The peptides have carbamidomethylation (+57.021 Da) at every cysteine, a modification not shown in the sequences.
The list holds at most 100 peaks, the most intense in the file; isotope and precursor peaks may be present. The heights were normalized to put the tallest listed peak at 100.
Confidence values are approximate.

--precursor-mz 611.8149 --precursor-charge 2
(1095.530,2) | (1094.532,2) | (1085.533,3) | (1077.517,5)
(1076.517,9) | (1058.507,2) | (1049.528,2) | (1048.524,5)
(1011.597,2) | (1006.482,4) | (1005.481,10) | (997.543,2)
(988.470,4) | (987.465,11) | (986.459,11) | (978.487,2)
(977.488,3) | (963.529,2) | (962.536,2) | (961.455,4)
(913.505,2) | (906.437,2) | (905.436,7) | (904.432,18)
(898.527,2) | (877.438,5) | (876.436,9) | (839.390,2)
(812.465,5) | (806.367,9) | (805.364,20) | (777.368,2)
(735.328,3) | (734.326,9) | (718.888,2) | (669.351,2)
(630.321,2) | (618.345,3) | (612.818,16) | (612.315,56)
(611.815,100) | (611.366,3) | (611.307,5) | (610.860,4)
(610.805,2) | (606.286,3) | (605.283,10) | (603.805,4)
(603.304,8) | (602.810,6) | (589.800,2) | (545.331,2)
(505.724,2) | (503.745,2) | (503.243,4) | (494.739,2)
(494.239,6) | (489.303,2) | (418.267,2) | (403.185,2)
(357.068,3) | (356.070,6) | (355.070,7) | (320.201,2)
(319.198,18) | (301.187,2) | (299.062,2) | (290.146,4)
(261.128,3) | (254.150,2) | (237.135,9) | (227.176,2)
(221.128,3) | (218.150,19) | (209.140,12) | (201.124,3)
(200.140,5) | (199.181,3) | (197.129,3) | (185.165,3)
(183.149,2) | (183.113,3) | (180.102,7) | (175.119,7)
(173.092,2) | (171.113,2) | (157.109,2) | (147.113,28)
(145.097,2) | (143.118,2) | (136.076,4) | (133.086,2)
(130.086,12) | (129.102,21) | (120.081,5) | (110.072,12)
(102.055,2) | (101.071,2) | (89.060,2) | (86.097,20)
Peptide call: RWFDEAVTAK [very strong]
Molecular formula: C56H83N15O16 | Calculated monoisotopic mass: 1221.6142 Da | Precursor mass error: +0.8 ppm | Matched intensity: 72% | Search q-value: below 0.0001 | Source protein: Pyridoxine/pyridoxamine 5'-phosphate oxidase (pdxH, Q0K7Z0) | Residues: 31-40 | Protein's organism: Cupriavidus necator | Observed mass: 1221.615 Da
What each peak is:
| m/z | ion |
|---|---|
| 102.055 | imm. E |
| 120.081 | imm. F |
| 129.102 | y(1)-18 |
| 130.086 | y(1)-17 |
| 143.118 | int AV-28 |
| 145.097 | int TA-28 |
| 147.113 | y(1) |
| 171.113 | int AV |
| 173.092 | int TA |
| 200.140 | y(2)-18 |
| 201.124 | y(2)-17 |
| 218.150 | y(2) |
| 301.187 | y(3)-18 |
| 319.198 | y(3) |
| 320.201 | y(3) isotope |
| 403.185 | b(6)^2+ |
| 418.267 | y(4) |
| 489.303 | y(5) |
| 494.239 | b(8)-18^2+ |
| 494.739 | b(8)-18^2+ isotope |
| 503.243 | b(8)^2+ |
| 503.745 | b(8)^2+ isotope |
| 602.810 | precursor-18^2+ |
| 603.304 | precursor-17^2+ |
| 603.805 | precursor-17^2+ isotope |
| 605.283 | b(4) |
| 606.286 | b(4) isotope |
| 611.815 | precursor^2+ |
| 612.315 | precursor^2+ isotope |
| 612.818 | precursor^2+ 2nd isotope |
| 618.345 | y(6) |
| 734.326 | b(5) |
| 735.328 | b(5) isotope |
| 777.368 | a(6) |
| 805.364 | b(6) |
| 806.367 | b(6) isotope |
| 876.436 | a(7) |
| 877.438 | a(7) isotope |
| 904.432 | b(7) |
| 905.436 | b(7) isotope |
| 906.437 | b(7) 2nd isotope |
| 977.488 | a(8) |
| 978.487 | a(8) isotope |
| 987.465 | b(8)-18 |
| 988.470 | b(8)-18 isotope |
| 1005.481 | b(8) |
| 1006.482 | b(8) isotope |
| 1048.524 | a(9) |
| 1049.528 | a(9) isotope |
| 1058.507 | b(9)-18 |
| 1076.517 | b(9) |
| 1077.517 | b(9) isotope |

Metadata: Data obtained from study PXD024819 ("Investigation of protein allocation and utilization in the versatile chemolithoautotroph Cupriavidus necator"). The sample was sourced from Cupriavidus necator H16. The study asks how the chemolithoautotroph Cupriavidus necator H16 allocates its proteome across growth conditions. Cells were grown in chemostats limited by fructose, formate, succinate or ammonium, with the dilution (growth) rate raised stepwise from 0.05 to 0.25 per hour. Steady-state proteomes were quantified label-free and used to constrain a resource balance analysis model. The sample: strain: H16 (DSM 428); genome: GCA_000009285.2; material: whole cells; setting: chemostat steady state; medium: minimal medium, ammonium limitation (fructose carbon source); dilution rate: 0.25 per hour. Proteolytic enzyme: trypsin. Instrument = Q Exactive HF; fragmentation = HCD.